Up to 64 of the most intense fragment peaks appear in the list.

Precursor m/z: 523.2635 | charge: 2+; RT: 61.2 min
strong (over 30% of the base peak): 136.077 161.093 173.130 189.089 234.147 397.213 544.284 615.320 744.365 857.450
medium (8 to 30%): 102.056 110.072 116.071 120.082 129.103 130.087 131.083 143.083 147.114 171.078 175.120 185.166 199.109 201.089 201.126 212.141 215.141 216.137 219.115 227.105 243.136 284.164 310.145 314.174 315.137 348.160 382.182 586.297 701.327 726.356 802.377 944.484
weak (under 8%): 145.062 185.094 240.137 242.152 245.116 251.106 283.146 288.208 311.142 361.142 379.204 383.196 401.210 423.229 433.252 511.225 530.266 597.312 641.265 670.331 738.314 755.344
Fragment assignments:
imm E 102.06
imm F 120.08
y1-H2O 129.10
y1-NH3 130.09
imm Y 136.08
y1 147.11
a2 161.09
b2-H2O 171.08
internal SL-CO 173.13
b2 189.09
internal EA 201.09
internal SL 201.13
internal LE-CO 215.14
y2-H2O 216.14
internal AF 219.12
y2 234.15
internal LE 243.14
internal YS 251.11
internal FY-CO 283.15
b3-H2O 284.16
internal FY 311.14
internal LEA 314.17
internal EAF 348.16
y3-H2O 379.20
internal AFY 382.18
y3 397.21
internal SLEA 401.21
internal EAFY 511.23
y4 544.28
y5-H2O 597.31
y5 615.32
y6-H2O 726.36
y6 744.37
y7 857.45
y8 944.48
What it could be:
1. TSLEAFYSK (confidence 0.99)
Mods: none; Elemental formula: C48H72N10O16; Calculated mass: 1044.5128 Da; Matched intensity: 77%; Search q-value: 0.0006; Observed mass: 1044.512 Da; Order not shown by the fragments: none

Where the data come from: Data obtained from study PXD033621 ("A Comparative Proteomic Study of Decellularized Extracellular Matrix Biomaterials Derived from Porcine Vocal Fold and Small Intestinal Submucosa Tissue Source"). Sample species: Sus scrofa. Experimental condition: material: small intestinal submucosa; treatment: decellularized (commercial). Digestion: trypsin. The mass spectrometer used for acquisition was Orbitrap Fusion.